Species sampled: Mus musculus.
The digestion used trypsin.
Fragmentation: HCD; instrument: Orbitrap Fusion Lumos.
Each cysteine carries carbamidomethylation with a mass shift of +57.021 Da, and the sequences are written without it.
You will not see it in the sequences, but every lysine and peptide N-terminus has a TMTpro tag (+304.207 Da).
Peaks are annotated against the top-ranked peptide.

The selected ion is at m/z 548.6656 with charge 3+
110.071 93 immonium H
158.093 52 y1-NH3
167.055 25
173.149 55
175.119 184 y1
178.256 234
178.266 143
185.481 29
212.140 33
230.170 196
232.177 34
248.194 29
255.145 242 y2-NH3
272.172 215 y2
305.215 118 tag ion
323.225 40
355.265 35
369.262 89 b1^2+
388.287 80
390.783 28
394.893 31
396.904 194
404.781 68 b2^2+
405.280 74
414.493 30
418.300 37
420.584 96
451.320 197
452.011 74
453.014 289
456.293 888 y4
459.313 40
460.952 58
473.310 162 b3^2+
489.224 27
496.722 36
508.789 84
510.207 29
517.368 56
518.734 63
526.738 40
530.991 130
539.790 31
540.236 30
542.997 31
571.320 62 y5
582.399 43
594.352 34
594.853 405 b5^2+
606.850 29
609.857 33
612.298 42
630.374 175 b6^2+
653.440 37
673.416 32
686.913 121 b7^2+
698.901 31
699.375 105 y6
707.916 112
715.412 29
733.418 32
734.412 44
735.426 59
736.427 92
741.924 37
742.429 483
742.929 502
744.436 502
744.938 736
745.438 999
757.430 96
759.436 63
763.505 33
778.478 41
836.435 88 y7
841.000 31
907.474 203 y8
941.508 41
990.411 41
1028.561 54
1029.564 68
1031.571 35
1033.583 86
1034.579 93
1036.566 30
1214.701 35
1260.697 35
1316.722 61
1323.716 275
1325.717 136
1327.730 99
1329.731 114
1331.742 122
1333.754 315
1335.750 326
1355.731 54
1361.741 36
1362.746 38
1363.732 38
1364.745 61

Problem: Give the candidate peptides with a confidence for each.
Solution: KAHQDALPR
P(correct): 0.99
Next best: none in contention

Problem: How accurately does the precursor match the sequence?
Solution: The error is -0.9 ppm, given a calculated m/z of 548.6661.

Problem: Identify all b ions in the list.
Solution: b1, b2, b3, b5, b6 and b7.

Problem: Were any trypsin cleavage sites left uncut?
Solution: The number of missed sites is 1: after K1.

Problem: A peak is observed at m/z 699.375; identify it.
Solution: m/z 699.375, ion y6, the last 6 residues (QDALPR), charge 1+.